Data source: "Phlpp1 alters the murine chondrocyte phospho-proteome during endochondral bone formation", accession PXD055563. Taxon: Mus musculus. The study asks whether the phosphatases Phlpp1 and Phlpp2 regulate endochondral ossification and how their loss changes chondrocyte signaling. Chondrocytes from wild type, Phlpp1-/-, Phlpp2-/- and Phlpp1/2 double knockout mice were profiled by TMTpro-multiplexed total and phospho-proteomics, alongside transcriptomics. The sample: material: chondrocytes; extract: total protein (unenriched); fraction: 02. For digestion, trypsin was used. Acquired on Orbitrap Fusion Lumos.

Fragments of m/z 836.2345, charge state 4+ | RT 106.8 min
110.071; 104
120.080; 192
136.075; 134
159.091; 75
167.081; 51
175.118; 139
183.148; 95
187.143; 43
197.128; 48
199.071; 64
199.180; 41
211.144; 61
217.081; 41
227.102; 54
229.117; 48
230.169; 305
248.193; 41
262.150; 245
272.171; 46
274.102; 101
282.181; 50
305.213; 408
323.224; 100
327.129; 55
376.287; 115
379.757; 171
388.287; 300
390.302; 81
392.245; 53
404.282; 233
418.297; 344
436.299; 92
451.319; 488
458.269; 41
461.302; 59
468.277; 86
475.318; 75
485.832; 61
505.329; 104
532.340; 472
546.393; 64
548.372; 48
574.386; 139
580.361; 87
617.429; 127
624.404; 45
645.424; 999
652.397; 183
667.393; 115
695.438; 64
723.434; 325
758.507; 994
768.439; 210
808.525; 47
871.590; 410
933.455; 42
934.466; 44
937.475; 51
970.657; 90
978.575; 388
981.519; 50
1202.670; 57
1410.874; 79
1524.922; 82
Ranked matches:
* (tmtpro)-LNIIIVSEGAIDM(ox)QNK(tmtpro)PITSEK(tmtpro)	99%
Modifications: a TMTpro tag on the N-terminus, oxidation on M13, a TMTpro tag on K16 and a TMTpro tag on K22
Molecular formula: C129[13C]21H256N30[15N]6O45S
Calculated mass: 3340.9098 Da
Precursor mass error: -0.3 ppm
Explained intensity: 58%
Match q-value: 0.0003
Source protein: ATP-dependent 6-phosphofructokinase, platelet type (Pfkp, Q9WUA3)
Residues: 265-286
Species: Mus musculus
Measured neutral mass: 3340.909 Da
Residues the ladder does not order: S7-Q14, P17-I18
Peak annotations: 183.148 (int. PI-CO), 199.071 (int. SE-H2O), 211.144 (int. PI), 217.081 (int. SE), 229.117 (int. ID), 274.102 (int. SEG), 305.213 (tag ion), 390.302 (a1), 418.297 (b1), 451.319 (y1), 532.340 (b2), 580.361 (y2), 617.429 (a3), 645.424 (b3), 667.393 (y3), 758.507 (b4), 768.439 (y4), 871.590 (b5), 970.657 (b6), 978.575 (y6), 1410.874 (y7), 1524.922 (y8)